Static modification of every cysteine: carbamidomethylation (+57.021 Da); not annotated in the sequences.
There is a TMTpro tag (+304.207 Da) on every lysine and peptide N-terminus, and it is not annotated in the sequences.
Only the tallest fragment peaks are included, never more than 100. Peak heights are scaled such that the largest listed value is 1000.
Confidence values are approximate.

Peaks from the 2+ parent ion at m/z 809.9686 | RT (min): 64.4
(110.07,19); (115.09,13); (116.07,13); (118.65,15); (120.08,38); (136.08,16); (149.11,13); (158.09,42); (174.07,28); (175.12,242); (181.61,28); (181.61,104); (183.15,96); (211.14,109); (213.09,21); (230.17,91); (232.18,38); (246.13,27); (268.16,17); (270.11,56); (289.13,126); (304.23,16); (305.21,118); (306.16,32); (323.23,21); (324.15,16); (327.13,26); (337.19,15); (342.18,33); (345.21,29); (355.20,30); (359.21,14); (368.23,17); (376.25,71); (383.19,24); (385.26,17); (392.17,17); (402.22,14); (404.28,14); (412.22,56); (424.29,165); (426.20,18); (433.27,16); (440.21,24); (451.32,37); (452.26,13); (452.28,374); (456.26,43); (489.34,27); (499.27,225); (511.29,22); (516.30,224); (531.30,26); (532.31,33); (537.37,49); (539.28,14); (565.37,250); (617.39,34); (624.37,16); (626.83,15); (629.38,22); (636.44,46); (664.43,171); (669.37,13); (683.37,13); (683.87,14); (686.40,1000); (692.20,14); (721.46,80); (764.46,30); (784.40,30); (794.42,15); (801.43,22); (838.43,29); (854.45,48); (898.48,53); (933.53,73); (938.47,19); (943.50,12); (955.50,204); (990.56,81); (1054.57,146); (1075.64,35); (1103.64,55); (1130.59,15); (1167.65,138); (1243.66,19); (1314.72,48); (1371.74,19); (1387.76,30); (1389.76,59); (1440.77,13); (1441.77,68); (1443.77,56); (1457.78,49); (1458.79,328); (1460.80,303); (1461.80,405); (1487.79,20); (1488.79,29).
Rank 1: FLVGPDGIPIMR
Estimated confidence: secure
Modifications: only the fixed ones | Precursor mass error: -0.7 ppm | Source protein: Glutathione peroxidase 3 (GPX3, P22352) | Position in protein: 186-197 | Protein's organism: Homo sapiens | Precursor neutral mass: 1617.923 Da | Order taken from the database: P9-I10
What each peak is: y1 = 175.12, y2 = 306.16, y4 = 516.30, y5 = 629.38, y6 = 686.40, y7 = 801.43, y8 = 898.48, y9 = 955.50, y10 = 1054.57, y11 = 1167.65, b1 = 452.28, b2 = 565.37, b3 = 664.43, b4 = 721.46, b6 = 933.53, b7 = 990.56, b8 = 1103.64, y1-NH3 = 158.09, y2-NH3 = 289.13, y3-NH3 = 402.22, y4-NH3 = 499.27, y6-NH3 = 669.37, y7-NH3 = 784.40, y9-NH3 = 938.47, a1 = 424.29, a2 = 537.37, a3 = 636.44, a8 = 1075.64, int IP-CO = 183.15, int IP = 211.14, int PD = 213.09, int GIP = 268.16, int GPD = 270.11, int GPDG = 327.13, int PIM = 342.18, int PDGI = 383.19, F immonium = 120.08, tag ion = 305.21

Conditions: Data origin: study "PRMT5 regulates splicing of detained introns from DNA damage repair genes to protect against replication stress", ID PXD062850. Taxon: Homo sapiens. Enzyme used for proteolysis: trypsin. Measured on Orbitrap Eclipse (HCD).